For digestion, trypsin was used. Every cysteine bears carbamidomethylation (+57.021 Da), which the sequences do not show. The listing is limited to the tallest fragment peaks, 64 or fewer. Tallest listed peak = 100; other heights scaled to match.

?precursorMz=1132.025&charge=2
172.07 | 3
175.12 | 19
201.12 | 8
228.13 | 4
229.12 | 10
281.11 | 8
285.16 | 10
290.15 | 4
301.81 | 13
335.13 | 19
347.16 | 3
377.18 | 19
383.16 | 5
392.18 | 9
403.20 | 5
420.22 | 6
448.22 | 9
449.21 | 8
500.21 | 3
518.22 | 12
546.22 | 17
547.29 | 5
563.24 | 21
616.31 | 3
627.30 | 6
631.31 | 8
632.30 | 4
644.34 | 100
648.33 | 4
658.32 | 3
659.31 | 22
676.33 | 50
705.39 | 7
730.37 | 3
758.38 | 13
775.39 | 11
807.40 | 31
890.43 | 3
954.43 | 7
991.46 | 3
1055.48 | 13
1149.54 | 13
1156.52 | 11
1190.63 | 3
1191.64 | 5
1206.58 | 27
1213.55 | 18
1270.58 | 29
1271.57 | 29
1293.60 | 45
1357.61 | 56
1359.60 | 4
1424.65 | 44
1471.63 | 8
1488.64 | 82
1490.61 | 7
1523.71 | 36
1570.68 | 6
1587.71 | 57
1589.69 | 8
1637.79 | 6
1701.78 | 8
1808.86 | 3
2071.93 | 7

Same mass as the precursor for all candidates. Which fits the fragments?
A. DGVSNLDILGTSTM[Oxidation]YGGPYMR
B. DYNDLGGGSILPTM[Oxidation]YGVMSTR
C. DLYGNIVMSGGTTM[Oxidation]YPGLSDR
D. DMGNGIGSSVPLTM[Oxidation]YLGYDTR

It's C: DLYGNIVMSGGTTM[Oxidation]YPGLSDR. Matched b and y ions per candidate: 1 for A, 1 for B, 20 for C and 1 for D.

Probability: 99%
Assigned peaks: 644.34 [y6]; 1488.64 [y14]; 1587.71 [y15]; 1357.61 [y13]; 676.33 [b6]; 1293.60 [y13-CH4SO]; 1424.65 [y14-CH4SO]; 1523.71 [y15-CH4SO]; 807.40 [y7]; 1271.57 [y12 isotope]; 1270.58 [y12]; 1206.58 [y12-CH4SO]; 659.31 [b6-NH3]; 563.24 [b5]; 175.12 [y1]; 377.18 [y3]; 335.13 [YGN internal]; 1213.55 [y11]; 546.22 [b5-NH3]; 1055.48 [y9]; 758.38 [b7-NH3]; 1156.52 [y10]; 775.39 [b7]; 285.16 [GNI internal]; 229.12 [b2]; 448.22 [LYGN internal]; 392.18 [b3]; 449.21 [b4]; 201.12 [a2]; 1471.63 [y14-NH3]; 954.43 [y8]; 2071.93 [b20-NH3]; 627.30 [y6-NH3]; 1570.68 [y15-NH3]; 547.29 [y5]; 228.13 [NI internal]; 290.15 [y2]; 648.33 [a6]; 658.32 [b6-H2O]; 172.07 [GN internal]